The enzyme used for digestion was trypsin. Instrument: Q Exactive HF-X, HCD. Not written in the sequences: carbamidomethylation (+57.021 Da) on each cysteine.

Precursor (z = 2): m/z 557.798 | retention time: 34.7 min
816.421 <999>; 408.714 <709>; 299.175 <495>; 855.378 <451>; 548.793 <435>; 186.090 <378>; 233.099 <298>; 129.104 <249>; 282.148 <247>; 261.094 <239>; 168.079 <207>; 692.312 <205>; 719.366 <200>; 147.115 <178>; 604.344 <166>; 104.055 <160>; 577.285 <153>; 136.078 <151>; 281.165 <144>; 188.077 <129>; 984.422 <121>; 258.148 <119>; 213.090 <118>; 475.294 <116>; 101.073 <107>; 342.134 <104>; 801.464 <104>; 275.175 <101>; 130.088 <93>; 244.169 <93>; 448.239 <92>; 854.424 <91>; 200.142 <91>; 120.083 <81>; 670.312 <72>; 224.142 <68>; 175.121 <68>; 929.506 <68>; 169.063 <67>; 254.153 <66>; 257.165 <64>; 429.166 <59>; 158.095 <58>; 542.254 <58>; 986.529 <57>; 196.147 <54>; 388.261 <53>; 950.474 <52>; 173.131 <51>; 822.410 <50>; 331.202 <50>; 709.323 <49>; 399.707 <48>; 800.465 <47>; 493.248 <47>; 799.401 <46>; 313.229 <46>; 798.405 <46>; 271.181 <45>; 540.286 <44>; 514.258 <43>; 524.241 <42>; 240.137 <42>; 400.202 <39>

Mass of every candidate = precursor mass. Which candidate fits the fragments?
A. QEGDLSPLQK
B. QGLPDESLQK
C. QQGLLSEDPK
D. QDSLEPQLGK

The answer is B. How many b and y ions match? 5 for A, 11 for B, 3 for C and 3 for D.

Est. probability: 99%
Assignments:
| m/z | ion |
|---|---|
| 101.073 | a1 |
| 129.104 | y1-H2O |
| 130.088 | y1-NH3 |
| 147.115 | y1 |
| 158.095 | a2 |
| 168.079 | b2-H2O |
| 169.063 | b2-NH3 |
| 186.090 | b2 |
| 213.090 | int PD |
| 257.165 | y2-H2O |
| 258.148 | y2-NH3 |
| 271.181 | a3 |
| 275.175 | y2 |
| 281.165 | b3-H2O |
| 282.148 | b3-NH3 |
| 299.175 | b3 |
| 342.134 | int PDE |
| 388.261 | y3 |
| 399.707 | y7-H2O(2+) |
| 400.202 | y7-NH3(2+) |
| 408.714 | y7(2+) |
| 429.166 | int PDES |
| 475.294 | y4 |
| 493.248 | b5-H2O |
| 542.254 | int PDESL |
| 548.793 | precursor-H2O(2+) |
| 604.344 | y5 |
| 670.312 | int PDESLQ |
| 709.323 | b7-H2O |
| 719.366 | y6 |
| 798.405 | y7-H2O |
| 799.401 | y7-NH3 |
| 816.421 | y7 |
| 822.410 | b8-H2O |
| 929.506 | y8 |
| 950.474 | b9-H2O |
| 986.529 | y9 |
Looks chimeric with: MEYDEAMAR/2 at m/z 558.24, with y1 175.121, b2 261.094, y4 448.239, y5 577.285, y6 692.312, y7 855.378, y8 984.422